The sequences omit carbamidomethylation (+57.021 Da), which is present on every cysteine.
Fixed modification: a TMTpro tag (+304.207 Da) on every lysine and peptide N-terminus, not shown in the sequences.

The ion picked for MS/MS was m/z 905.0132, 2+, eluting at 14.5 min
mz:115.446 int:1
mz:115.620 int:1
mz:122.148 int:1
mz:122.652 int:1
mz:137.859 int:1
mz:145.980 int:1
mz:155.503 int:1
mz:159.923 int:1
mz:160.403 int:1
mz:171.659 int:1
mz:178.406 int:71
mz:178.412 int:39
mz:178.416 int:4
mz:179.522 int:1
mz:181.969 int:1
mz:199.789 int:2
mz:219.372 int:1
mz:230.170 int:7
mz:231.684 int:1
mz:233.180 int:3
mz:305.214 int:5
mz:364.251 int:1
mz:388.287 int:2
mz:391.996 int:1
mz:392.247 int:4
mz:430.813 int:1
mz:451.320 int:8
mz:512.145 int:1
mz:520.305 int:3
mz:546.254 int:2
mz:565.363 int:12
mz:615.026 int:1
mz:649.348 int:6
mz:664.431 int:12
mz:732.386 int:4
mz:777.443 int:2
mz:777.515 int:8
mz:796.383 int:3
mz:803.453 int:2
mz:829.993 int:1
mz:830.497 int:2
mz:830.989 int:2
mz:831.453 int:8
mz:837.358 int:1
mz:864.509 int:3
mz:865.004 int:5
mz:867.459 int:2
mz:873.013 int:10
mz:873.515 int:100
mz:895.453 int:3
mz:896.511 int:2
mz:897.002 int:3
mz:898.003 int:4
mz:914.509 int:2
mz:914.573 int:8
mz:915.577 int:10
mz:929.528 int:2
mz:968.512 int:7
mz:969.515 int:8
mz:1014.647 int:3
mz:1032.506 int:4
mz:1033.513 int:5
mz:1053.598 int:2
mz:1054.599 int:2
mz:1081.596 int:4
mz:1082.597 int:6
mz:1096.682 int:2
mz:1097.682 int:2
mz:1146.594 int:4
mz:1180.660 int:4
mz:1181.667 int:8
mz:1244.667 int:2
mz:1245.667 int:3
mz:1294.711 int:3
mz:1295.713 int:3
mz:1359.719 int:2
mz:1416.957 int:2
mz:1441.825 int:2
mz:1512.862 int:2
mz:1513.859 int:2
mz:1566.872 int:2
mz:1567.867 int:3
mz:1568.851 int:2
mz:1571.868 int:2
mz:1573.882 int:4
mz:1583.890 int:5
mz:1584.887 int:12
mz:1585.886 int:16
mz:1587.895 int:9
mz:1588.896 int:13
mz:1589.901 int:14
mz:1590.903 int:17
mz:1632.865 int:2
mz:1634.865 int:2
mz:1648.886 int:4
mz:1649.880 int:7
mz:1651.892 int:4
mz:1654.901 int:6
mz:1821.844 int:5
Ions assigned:
- y1 +K, 451.320
- y2 +N, 565.363
- y3 +V, 664.431
- y4 +L, 777.515
- y5 +H, 914.573
- b1 +S, 392.247
- b2 +Q, 520.305
- b3 +E, 649.348
- b4 +M[+15.9949], 796.383
- b5 +V, 895.453
- b6 +H, 1032.506
- b8 +LV, 1244.667
- y7-CH4SO, 1096.682
- b4-CH4SO, 732.386
- b5-CH4SO, 831.453
- b6-CH4SO, 968.512
- b7-CH4SO, 1081.596
- b8-CH4SO, 1180.660
- b9-CH4SO, 1294.711
- a1, 364.251
- a5, 867.459
- p-CH4SO 2+, 873.013
- intact tag, 305.214
- b6-CH4SO M+1, 969.515
- b6 M+1, 1033.513
- y7-CH4SO M+1, 1097.682
- b8 M+1, 1245.667
- b9-CH4SO M+1, 1295.713
Candidates: {"SQEM[+15.9949]VHLVNK": "probable"}
Calculated mass: 1808.0111 Da
Mass error: +0.4 ppm
Matched intensity: 24%
Cleavages seen: 9 of 9
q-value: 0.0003
From protein: CD44 antigen (CD44, P16070)
Species: Homo sapiens
Neutral mass: 1808.012 Da
Residues the ladder does not order: none

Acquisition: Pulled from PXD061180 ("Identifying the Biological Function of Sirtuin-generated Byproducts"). The biological source of the sample is Homo sapiens. Sample conditions: strain: HCT116; material: cell lysate; extract: soluble fraction after 48-58 °C heat gradient; multiplexed treatments: water control, O-acetyl-ADP-ribose, ADP-ribose, nicotinamide, NAD, AMP (1 mM each). Cleavage enzyme: trypsin. Fragmentation by HCD; spectra measured on Orbitrap Fusion Lumos.